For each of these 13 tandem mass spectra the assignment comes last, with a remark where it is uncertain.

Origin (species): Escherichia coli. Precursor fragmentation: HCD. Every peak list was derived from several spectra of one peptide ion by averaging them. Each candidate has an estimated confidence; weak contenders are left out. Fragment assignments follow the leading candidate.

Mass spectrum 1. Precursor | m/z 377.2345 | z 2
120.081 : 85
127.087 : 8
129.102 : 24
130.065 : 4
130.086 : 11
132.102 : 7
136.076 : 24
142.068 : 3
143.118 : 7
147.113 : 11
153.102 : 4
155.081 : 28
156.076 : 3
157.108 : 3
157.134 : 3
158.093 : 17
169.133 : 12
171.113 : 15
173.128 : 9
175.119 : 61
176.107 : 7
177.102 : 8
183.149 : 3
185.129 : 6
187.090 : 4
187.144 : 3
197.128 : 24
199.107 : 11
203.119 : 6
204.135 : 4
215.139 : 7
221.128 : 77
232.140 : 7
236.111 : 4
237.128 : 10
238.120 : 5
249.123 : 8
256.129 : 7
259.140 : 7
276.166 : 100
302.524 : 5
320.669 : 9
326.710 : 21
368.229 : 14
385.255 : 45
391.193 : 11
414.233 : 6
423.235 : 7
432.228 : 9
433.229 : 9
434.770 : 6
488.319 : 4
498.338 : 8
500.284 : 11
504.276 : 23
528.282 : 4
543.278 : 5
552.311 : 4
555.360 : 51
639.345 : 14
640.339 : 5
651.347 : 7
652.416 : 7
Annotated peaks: y1 (175.119), y3 (385.255), y4 (498.338), y5 (555.360), y6 (652.416), y6++ (326.710), b2 (199.107), b3 (256.129), y1-H2O (157.108), y1-NH3 (158.093), b3-H2O (238.120), a2 (171.113), precursor-H2O++ (368.229)
Likeliest peptide: TPGIPLR - high, 99%
Monoisotopic mass: 752.4545 Da
Backbone bonds with an ion: 5 of 6

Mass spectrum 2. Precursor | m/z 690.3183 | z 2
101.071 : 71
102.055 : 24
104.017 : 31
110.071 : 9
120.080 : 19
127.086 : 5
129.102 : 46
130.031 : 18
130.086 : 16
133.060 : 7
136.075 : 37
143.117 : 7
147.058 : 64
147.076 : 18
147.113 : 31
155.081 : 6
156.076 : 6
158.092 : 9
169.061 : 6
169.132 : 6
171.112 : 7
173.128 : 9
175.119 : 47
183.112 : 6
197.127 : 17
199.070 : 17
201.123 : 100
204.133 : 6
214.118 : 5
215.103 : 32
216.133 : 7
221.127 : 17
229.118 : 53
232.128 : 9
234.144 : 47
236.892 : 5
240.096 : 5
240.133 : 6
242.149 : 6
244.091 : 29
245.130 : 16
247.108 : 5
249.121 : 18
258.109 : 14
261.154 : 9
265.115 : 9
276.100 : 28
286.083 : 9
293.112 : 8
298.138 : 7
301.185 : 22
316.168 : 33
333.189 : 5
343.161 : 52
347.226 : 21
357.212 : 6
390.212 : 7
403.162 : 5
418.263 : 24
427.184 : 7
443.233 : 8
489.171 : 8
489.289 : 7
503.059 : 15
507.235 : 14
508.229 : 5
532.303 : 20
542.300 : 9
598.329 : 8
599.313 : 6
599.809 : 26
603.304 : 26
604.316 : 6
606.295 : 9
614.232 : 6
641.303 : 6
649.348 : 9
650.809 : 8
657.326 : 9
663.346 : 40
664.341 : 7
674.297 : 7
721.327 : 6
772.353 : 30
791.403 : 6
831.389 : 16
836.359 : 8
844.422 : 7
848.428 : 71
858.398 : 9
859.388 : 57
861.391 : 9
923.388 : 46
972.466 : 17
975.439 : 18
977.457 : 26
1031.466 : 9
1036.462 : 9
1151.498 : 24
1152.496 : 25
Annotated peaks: y1 (147.113), y2 (234.144), y3 (347.226), y4 (418.263), y5 (532.303), y6 (663.346), y7 (791.403), y8 (848.428), y9 (977.457), y10 (1151.498), b2 (229.118), b3 (403.162), y1-H2O (129.102), y1-NH3 (130.086), y2-H2O (216.133), y8-NH3 (831.389), a2 (201.123), int(C[+71.0371]EGQ) (489.171), Q immonium (101.071), E immonium (102.055), y6 isotope (664.341), y10 isotope (1152.496)
Likeliest peptide: VEC[+71.0371]EGQMNALSK - high, 99%
Monoisotopic mass: 1378.6221 Da
Backbone bonds with an ion: 10 of 11

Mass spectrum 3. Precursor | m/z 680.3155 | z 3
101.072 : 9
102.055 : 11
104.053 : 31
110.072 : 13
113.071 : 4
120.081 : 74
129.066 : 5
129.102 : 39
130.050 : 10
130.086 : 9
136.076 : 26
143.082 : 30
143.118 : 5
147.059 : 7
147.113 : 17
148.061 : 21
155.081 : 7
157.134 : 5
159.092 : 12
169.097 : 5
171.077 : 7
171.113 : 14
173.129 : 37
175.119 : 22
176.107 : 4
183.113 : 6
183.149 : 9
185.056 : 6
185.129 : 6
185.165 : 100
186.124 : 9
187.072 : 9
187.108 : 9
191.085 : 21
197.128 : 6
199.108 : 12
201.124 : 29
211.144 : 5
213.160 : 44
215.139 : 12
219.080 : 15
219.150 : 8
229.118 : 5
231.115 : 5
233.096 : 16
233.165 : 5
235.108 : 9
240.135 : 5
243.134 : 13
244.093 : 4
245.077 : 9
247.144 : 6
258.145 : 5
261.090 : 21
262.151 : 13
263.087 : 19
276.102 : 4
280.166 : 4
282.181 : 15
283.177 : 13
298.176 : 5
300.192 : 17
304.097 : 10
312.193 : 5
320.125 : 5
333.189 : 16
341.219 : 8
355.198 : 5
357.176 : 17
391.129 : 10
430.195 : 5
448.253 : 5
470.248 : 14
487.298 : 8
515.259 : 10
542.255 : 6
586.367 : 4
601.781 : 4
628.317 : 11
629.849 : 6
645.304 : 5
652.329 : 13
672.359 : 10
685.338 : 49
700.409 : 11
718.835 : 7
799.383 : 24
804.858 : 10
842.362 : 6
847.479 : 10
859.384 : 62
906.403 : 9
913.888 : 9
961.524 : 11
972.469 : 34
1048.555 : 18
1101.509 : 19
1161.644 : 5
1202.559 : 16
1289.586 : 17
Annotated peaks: y1 (175.119), y2 (262.151), y3 (333.189), y4 (470.248), y6 (628.317), y7 (685.338), y8 (859.384), y8++ (430.195), y9 (972.469), y10 (1101.509), y11 (1202.559), y11++ (601.781), y12 (1289.586), y12++ (645.304), y13++ (718.835), y15++ (804.858), y17++ (913.888), b2 (213.160), b3 (300.192), y8-NH3 (842.362), y10-H2O++ (542.255), b3-H2O (282.181), a2 (185.165), int(LS-CO) (173.129), int(LS-H2O) (183.113), int(SM-CO) (191.085), int(LS) (201.124), int(EL-CO) (215.139), int(SM) (219.080), int(FS) (235.108), int(EL) (243.134), int(SMG) (276.102), int(MGD) (304.097), int(GDF) (320.125), int(SMGD) (391.129), E immonium (102.055), M immonium (104.053), H immonium (110.072), F immonium (120.081)
Likeliest peptide: VLSMGDFSTELC[+71.0371]GGTHASR - high, 99%
Monoisotopic mass: 2037.9248 Da
Backbone bonds with an ion: 15 of 18

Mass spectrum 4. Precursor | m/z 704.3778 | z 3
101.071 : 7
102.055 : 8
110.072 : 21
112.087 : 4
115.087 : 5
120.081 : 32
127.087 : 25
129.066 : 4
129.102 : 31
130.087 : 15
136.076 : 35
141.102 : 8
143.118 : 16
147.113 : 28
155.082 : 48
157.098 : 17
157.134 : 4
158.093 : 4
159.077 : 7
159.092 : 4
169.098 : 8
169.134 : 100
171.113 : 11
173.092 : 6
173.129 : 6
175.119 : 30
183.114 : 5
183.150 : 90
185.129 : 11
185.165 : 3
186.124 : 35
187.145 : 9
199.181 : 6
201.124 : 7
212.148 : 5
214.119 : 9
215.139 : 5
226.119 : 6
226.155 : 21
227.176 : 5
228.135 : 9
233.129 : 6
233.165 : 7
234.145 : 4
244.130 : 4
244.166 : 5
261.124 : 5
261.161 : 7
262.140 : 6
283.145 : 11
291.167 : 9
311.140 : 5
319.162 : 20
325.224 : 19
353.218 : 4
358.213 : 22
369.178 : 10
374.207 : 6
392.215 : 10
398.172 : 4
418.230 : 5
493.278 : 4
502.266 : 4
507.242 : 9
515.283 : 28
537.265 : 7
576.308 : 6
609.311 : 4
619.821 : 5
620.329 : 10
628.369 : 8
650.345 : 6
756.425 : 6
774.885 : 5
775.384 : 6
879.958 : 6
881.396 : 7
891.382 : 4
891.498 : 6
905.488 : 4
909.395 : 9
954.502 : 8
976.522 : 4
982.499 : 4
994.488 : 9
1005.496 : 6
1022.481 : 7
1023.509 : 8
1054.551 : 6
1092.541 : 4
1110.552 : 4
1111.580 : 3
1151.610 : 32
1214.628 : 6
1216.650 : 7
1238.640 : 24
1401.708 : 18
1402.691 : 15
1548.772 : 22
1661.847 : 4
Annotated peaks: y1 (147.113), y5 (537.265), y6 (650.345), y8 (891.498), y9 (1054.551), y10 (1151.610), y10++ (576.308), y11 (1238.640), y11++ (619.821), y12 (1401.708), y13 (1548.772), y13++ (774.885), y14 (1661.847), y15++ (879.958), b2 (157.098), b4 (353.218), y1-NH3 (130.087), a2 (129.102), a3 (226.155), a4 (325.224), int(PIF) (358.213), int(PYL) (374.207), int(FYS) (398.172), int(PYLQ) (502.266), Q immonium (101.071), F immonium (120.081), Y immonium (136.076), y13++ isotope (775.384), y12 isotope (1402.691)
Likeliest peptide: VGPVPIFYSPYLQLPVGDK + a sodium ion in place of a proton (+21.982 Da) (site open) - high, 99%

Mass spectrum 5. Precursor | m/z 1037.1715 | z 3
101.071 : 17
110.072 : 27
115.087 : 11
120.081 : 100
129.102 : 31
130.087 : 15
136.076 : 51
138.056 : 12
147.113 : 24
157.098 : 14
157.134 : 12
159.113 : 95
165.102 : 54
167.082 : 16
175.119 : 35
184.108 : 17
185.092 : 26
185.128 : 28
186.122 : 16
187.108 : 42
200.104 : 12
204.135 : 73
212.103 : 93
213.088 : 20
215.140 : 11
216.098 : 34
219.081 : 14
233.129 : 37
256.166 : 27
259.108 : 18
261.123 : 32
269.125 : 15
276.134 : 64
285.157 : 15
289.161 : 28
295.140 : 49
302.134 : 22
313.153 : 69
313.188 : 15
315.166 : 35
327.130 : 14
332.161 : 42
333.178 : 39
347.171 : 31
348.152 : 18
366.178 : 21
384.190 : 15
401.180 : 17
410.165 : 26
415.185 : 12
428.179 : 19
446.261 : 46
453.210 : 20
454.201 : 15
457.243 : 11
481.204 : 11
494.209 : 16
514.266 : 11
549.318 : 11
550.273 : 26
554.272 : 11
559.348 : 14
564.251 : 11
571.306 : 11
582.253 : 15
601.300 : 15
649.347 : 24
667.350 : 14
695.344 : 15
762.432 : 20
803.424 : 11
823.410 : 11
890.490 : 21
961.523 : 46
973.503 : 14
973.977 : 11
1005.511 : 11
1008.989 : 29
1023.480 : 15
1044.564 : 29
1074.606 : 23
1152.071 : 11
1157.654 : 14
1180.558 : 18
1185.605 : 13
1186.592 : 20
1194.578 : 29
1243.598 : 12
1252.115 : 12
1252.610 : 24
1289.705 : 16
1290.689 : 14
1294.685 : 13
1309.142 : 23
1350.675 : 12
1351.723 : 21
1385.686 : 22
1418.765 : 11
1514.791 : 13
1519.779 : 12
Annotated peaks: y1 (147.113), y2 (204.135), y3 (333.178), y4 (446.261), y5 (559.348), y7 (803.424), y9 (973.503), y10 (1044.564), y11 (1157.654), y12 (1294.685), y13 (1351.723), y14 (1514.791), b2 (187.108), b3 (302.134), y1-H2O (129.102), y1-NH3 (130.087), y2-H2O (186.122), y3-H2O (315.166), y10-NH3++ (514.266), y13-H2O++ (667.350), a2 (159.113), int(PNT-H2O) (295.140), int(PNT) (313.153), int(DPN) (327.130), int(PYA) (332.161), int(SPY) (348.152), int(PNTA) (384.190), int(GIDE) (415.185), int(DPNT) (428.179), int(PYASY) (582.253), int(PYASYL) (695.344), H immonium (110.072), Y immonium (136.076)
Likeliest peptide: SVDPNTASPYASYLQ[+0.9840]YGHIAGIDEILEGK - low, 60%; or SVDPN[+0.9840]TASPYASYLQYGHIAGIDEILEGK - low, 40%
Positional isomers that this scan does not fully resolve.

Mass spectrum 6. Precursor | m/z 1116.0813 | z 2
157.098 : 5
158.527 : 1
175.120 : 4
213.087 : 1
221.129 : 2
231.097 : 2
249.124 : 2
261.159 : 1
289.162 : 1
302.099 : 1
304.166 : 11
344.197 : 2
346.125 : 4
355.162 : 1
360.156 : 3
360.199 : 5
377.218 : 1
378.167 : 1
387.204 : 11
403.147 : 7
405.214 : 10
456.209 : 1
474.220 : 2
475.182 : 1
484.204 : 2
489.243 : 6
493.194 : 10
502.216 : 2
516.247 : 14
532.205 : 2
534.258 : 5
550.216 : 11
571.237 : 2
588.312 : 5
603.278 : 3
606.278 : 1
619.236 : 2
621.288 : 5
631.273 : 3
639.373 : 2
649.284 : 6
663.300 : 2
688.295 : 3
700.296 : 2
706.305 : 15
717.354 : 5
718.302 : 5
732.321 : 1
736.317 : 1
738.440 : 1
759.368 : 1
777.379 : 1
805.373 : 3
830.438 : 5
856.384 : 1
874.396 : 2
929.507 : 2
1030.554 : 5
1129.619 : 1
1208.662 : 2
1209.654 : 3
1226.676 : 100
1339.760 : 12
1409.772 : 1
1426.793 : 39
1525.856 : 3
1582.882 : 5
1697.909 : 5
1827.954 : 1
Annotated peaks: y1 (175.120), y2 (289.162), y3 (360.199), y4 (489.243), y5 (588.312), y6 (717.354), y7 (830.438), y8 (929.507), y9 (1030.554), y10 (1129.619), y11 (1226.676), y12 (1339.760), y13 (1426.793), y14 (1525.856), y15 (1582.882), y16 (1697.909), b1 (157.098), b2 (304.166), b3 (405.214), b4 (534.258), b5 (649.284), b6 (706.305), b7 (805.373), y11-H2O (1208.662), y11-NH3 (1209.654), y13-NH3 (1409.772), b3-H2O (387.204), b4-H2O (516.247), b5-H2O (631.273), b6-H2O (688.295), b8-H2O (874.396), a3 (377.218), a5 (621.288), a7 (777.379), int(TE-H2O) (213.087), int(FT-CO) (221.129), int(TE) (231.097), int(FT) (249.124), int(EDG) (302.099), int(TED) (346.125), int(FTE-H2O) (360.156), int(FTE) (378.167), int(TEDG) (403.147), int(FTED) (493.194), int(PVTVIE) (639.373)
Likeliest peptide: [+43.0058]-IFTEDGVSIPVTVIEVEANR - high, 99%
Monoisotopic mass: 2230.1481 Da
Backbone bonds with an ion: 19 of 19

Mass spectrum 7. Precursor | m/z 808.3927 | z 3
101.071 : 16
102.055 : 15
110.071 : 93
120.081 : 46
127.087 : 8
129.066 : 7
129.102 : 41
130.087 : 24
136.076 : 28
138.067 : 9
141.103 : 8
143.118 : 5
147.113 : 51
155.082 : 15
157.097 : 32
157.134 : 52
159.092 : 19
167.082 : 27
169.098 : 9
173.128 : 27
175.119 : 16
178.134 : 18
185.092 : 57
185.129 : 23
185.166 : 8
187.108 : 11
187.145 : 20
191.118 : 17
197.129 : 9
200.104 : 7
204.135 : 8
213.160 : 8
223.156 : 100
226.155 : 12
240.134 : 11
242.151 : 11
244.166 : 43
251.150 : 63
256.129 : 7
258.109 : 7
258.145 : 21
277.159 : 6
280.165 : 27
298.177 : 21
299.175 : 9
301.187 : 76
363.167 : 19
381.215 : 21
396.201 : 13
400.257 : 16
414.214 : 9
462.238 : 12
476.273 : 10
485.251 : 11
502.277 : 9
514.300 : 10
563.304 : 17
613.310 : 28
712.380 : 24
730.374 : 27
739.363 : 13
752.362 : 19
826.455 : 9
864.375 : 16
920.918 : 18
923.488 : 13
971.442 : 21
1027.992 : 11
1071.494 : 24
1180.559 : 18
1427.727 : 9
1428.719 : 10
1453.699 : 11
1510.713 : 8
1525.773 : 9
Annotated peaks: y1 (147.113), y2 (244.166), y3 (301.187), y4 (400.257), y5 (514.300), y7 (752.362), y12 (1180.559), y17++ (864.375), y18++ (920.918), y19++ (971.442), y20++ (1027.992), y21++ (1071.494), b2 (185.129), y1-H2O (129.102), y1-NH3 (130.087), y2-H2O (226.155), a2 (157.134), int(APS) (256.129), int(PSL-H2O) (280.165), int(PSL) (298.177), W immonium (159.092)
Likeliest peptide: LAPSLTLGC[+57.0215]GSWGGNSISENVGPK and a sodium ion in place of a proton (+21.982 Da), position not fixed by the fragments - high, 99%

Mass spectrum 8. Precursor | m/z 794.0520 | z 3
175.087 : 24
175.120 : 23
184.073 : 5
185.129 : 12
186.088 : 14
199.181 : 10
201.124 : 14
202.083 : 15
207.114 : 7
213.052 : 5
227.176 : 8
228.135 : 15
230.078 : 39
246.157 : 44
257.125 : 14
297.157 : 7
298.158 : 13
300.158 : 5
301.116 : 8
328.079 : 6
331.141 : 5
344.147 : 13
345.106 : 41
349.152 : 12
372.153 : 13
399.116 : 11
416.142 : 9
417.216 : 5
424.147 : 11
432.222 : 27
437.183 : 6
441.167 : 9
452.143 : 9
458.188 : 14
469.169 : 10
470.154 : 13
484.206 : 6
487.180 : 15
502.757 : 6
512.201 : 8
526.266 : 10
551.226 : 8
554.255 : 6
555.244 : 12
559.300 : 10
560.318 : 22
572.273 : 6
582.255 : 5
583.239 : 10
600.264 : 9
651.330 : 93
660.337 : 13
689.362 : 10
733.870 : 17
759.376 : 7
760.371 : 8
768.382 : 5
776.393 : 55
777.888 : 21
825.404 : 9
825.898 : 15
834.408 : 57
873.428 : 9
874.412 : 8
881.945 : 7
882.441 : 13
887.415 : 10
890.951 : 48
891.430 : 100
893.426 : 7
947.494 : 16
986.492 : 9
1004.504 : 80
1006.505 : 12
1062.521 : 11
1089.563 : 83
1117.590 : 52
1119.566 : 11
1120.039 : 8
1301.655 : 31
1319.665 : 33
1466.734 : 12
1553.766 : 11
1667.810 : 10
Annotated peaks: y1 (175.120), y2 (246.157), y4 (432.222), y5 (560.318), y6 (689.362), y7 (776.393), y9 (1004.504), y9++ (502.757), y10 (1117.590), y10++ (559.300), y11 (1319.665), y11++ (660.337), y12 (1466.734), y12++ (733.870), y13 (1553.766), y14 (1667.810), y14++ (834.408), y15++ (890.951), y16++ (947.494), y18++ (1062.521), b3 (257.125), b4 (372.153), b5 (487.180), b6 (600.264), y9-H2O (986.492), y11-H2O (1301.655), y11-H2O++ (651.330), y13-H2O++ (768.382), y14-H2O++ (825.404), y14-NH3++ (825.898), y15-H2O++ (881.945), y15-NH3++ (882.441), b5-H2O (469.169), b5-NH3 (470.154), b6-H2O (582.255), b6-NH3 (583.239), a6 (572.273), int(NS-H2O) (184.073), int(AN) (186.088), int(LL-CO) (199.181), int(NS) (202.083), int(LL) (227.176), int(LN) (228.135), int(ND) (230.078), int(AND) (301.116), int(NSF-H2O) (331.141), int(DDL) (344.147), int(NDD) (345.106), int(NSF) (349.152), int(ANDD) (416.142), int(SFW[+15.9949]) (437.183), int(NDDL) (458.188), int(NSFW[+15.9949]) (551.226)
Likeliest peptide: AANDDLLNSFW[+15.9949]LLDSEKGEAR - high, 99%
Monoisotopic mass: 2379.1343 Da
Backbone bonds with an ion: 16 of 20

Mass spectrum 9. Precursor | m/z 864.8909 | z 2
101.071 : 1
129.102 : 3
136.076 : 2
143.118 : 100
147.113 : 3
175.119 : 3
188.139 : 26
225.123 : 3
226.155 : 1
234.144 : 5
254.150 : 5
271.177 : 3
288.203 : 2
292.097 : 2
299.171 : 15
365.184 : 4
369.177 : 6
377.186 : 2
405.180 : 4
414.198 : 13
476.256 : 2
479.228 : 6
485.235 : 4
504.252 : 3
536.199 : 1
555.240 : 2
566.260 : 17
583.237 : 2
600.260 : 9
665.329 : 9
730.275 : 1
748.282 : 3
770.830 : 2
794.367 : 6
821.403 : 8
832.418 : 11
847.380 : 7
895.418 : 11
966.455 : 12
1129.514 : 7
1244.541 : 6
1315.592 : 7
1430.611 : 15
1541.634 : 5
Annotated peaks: y1 (147.113), y2 (234.144), y3 (365.184), y4 (479.228), y5 (566.260), y6 (665.329), y7 (794.367), y8 (895.418), y9 (966.455), y10 (1129.514), y11 (1244.541), y12 (1315.592), y13 (1430.611), b2 (299.171), b3 (414.198), b4 (485.235), b5 (600.260), y1-H2O (129.102), y14-NH3 (1541.634), y14-H2O++ (770.830), b5-NH3 (583.237), a1 (143.118), a2 (271.177), Q immonium (101.071), Y immonium (136.076)
Likeliest peptide: [+57.0215]-IQDADYATEVSNMSK - high, 99%
Monoisotopic mass: 1727.7672 Da
Backbone bonds with an ion: 13 of 14

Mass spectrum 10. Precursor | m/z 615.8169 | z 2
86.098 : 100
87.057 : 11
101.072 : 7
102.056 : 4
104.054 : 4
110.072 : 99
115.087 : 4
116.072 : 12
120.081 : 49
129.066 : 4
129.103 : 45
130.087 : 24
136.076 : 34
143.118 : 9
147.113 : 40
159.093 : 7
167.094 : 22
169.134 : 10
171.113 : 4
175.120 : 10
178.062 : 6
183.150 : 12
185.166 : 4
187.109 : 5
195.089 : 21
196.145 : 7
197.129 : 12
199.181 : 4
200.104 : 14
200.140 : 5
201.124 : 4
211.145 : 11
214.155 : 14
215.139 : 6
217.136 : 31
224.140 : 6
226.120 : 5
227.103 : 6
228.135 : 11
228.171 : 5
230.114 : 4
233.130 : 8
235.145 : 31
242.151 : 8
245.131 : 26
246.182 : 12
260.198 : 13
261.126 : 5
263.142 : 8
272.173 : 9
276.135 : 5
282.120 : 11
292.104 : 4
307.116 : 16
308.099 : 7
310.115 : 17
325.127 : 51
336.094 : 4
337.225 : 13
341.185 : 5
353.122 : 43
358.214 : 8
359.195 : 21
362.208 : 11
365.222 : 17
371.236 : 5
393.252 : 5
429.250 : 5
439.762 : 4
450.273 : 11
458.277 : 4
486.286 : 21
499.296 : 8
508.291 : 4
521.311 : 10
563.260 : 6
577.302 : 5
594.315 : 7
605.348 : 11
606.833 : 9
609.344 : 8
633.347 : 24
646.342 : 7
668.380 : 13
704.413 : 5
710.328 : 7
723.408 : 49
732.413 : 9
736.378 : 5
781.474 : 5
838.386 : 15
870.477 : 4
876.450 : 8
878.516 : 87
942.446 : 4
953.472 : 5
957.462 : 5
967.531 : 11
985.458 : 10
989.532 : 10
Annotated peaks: y1 (147.113), y2 (246.182), y3 (393.252), y4 (450.273), y5 (521.311), y6 (668.380), y8 (878.516), y8++ (439.762), y9++ (508.291), b3 (353.122), b5 (563.260), b6 (710.328), b8 (838.386), b9 (985.458), y1-H2O (129.103), y1-NH3 (130.087), y2-H2O (228.171), a3 (325.127), a9 (957.462), int(AG-CO) (101.072), int(AG) (129.066), int(GH-CO) (167.094), int(PL-CO) (183.150), int(GH) (195.089), int(PL) (211.145), int(FAG) (276.135), int(PLF) (358.214), int(PLFA) (429.250), int(PLFAGF) (633.347), L/I immonium (86.098), H immonium (110.072), F immonium (120.081)
Likeliest peptide: [+43.0058]-DGHPLFAGFVK - high, 99%
Monoisotopic mass: 1229.6193 Da
Backbone bonds with an ion: 8 of 10

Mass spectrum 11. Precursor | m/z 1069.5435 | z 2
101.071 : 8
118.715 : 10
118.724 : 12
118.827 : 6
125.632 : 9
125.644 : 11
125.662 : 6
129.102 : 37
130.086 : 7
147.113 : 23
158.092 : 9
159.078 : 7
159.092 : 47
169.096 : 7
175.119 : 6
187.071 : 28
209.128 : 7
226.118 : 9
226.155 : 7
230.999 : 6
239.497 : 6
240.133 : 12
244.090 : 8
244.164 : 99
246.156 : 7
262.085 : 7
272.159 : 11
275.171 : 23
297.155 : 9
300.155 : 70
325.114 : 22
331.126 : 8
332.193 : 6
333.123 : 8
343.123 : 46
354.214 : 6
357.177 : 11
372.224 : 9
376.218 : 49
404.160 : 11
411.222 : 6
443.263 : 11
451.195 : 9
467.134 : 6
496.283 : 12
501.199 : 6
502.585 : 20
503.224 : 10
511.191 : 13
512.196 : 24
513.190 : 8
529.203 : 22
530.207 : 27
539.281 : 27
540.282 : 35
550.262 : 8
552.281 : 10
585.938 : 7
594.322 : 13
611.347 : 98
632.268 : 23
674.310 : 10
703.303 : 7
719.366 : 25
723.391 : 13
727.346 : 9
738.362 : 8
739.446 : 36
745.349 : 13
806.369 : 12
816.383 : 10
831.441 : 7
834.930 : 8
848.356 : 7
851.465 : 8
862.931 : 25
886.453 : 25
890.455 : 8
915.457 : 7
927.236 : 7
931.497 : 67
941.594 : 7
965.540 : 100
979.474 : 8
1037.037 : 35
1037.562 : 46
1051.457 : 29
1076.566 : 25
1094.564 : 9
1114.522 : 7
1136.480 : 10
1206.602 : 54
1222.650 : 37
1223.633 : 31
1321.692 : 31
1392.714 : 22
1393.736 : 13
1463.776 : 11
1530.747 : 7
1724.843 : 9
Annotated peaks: y1 (147.113), y2 (244.164), y3 (372.224), y4 (443.263), y6 (611.347), y7 (739.446), y9 (965.540), y10 (1094.564), y11 (1223.633), y13 (1393.736), y16++ (834.930), b2 (187.071), b3 (300.155), b7 (674.310), b8 (745.349), b9 (816.383), b10 (915.457), y1-H2O (129.102), y1-NH3 (130.086), y2-H2O (226.155), y3-H2O (354.214), y6-NH3 (594.322), y8-NH3 (851.465), y10-H2O (1076.566), y10-NH3++ (539.281), y11-NH3 (1206.602), b8-H2O (727.346), a2 (159.078), a3 (272.159), int(PAA) (240.133), int(GGM[+15.9949]) (262.085), int(AQP) (297.155), int(GGM[+15.9949]A) (333.123), Q immonium (101.071)
Likeliest peptide: GEILGGM[+15.9949]AAVEQ[+0.9840]PEKPAAQPK - high, 99%
Monoisotopic mass: 2137.0725 Da
Backbone bonds with an ion: 15 of 20

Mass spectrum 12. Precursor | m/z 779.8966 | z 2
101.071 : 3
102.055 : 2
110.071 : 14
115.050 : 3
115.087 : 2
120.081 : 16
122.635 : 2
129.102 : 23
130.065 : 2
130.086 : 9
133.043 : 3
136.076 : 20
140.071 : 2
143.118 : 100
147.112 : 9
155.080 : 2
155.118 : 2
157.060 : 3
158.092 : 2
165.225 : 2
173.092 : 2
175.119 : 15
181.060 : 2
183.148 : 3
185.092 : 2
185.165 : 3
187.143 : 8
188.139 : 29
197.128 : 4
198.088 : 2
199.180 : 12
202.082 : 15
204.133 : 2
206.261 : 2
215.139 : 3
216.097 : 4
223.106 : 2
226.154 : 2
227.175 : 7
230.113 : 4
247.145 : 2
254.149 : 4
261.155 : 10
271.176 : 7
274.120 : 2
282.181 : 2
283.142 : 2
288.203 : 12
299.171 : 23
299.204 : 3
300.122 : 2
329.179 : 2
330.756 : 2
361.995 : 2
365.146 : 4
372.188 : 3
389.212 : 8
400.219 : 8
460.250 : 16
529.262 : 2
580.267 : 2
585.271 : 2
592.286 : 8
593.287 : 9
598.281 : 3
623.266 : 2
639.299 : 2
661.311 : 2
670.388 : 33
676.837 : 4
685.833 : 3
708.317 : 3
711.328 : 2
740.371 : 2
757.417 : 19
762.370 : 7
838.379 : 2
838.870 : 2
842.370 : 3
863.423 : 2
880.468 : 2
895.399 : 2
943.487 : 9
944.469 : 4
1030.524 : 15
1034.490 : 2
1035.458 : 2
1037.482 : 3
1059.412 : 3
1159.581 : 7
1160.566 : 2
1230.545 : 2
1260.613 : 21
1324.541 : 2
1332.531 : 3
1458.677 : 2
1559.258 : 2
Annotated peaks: y1 (147.112), y2 (204.133), y3 (261.155), y4 (389.212), y5 (460.250), y7 (670.388), y8 (757.417), y9 (943.487), y10 (1030.524), y11 (1159.581), y12 (1260.613), b2 (299.171), b3 (400.219), b4 (529.262), y1-H2O (129.102), y1-NH3 (130.086), y4-NH3 (372.188), y13-H2O++ (685.833), b5-H2O (598.281), a1 (143.118), a2 (271.176), int(GG) (115.050), int(SP) (185.092), int(QT) (230.113), int(SW) (274.120), int(PLA) (282.181), Q immonium (101.071), E immonium (102.055), y11 isotope (1160.566)
Likeliest peptide: [+57.0215]-IQTESWSPLAQGGK - high, 99%
Monoisotopic mass: 1557.7787 Da
Backbone bonds with an ion: 11 of 13

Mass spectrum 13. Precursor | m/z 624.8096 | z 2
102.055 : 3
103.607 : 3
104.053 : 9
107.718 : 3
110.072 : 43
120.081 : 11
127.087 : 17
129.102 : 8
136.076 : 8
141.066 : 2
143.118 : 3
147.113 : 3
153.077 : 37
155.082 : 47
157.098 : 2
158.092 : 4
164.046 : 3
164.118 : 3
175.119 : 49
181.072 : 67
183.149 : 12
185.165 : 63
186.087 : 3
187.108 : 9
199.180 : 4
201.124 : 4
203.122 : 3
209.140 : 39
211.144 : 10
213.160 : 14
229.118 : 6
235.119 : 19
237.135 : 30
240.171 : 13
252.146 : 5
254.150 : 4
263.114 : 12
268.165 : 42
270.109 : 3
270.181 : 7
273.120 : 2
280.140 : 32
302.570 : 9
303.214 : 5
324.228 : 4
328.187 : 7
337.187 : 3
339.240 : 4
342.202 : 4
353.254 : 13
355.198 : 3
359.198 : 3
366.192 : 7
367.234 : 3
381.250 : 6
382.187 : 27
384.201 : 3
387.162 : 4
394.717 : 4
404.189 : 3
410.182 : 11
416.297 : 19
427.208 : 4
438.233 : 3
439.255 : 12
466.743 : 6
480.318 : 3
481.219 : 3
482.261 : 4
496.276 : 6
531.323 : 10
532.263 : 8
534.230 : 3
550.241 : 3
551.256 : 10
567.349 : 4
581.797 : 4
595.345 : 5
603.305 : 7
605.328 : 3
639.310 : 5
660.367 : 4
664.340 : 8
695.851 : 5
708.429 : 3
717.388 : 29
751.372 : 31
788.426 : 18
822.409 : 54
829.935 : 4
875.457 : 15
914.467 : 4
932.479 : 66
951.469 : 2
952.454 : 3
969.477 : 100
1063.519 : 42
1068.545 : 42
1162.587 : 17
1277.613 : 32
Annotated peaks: y1 (175.119), y3 (404.189), y4 (551.256), y5 (664.340), y6 (751.372), y7 (822.409), y8 (969.477), y9 (1068.545), b1 (181.072), b2 (280.140), b3 (427.208), y1-NH3 (158.092), y2-NH3 (273.120), y3-NH3 (387.162), y4-NH3 (534.230), y8-H2O (951.469), y8-NH3 (952.454), a1 (153.077), a2 (252.146), H immonium (110.072), F immonium (120.081)
Likeliest peptide: [+43.0058]-HVFASLFNDR - high, 99%
Monoisotopic mass: 1247.6047 Da
Backbone bonds with an ion: 8 of 9